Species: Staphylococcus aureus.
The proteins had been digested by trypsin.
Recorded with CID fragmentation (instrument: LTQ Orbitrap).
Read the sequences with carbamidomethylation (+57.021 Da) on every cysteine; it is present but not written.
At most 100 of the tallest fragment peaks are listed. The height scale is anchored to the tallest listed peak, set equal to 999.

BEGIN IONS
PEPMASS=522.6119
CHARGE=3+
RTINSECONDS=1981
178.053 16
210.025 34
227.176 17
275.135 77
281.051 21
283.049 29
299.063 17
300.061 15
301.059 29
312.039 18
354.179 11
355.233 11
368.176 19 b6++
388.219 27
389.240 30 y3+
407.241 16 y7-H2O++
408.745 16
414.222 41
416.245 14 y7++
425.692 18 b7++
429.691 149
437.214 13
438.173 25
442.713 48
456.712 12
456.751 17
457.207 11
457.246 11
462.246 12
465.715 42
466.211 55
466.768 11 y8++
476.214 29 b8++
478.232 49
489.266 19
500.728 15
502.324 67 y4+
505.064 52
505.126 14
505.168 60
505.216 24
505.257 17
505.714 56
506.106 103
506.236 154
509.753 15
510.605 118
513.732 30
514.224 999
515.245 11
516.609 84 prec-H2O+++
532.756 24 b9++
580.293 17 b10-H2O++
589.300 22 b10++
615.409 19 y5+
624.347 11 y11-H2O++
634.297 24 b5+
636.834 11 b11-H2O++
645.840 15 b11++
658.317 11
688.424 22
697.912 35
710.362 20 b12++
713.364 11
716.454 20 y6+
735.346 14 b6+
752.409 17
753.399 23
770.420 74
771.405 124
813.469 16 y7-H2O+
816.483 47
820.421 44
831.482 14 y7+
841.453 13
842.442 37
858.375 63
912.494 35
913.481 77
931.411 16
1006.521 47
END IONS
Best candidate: YHYGLTDTLLLEK
ID confidence: 0.90
Modified residues: none; Bonds covered: 8 of 12; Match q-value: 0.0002; From protein: Methyltransferase (rsmD, A0AAJ4YXD2); Organism: Staphylococcus aureus; Neutral mass: 1564.814 Da; Order not fixed by the main ion series: Y1-L5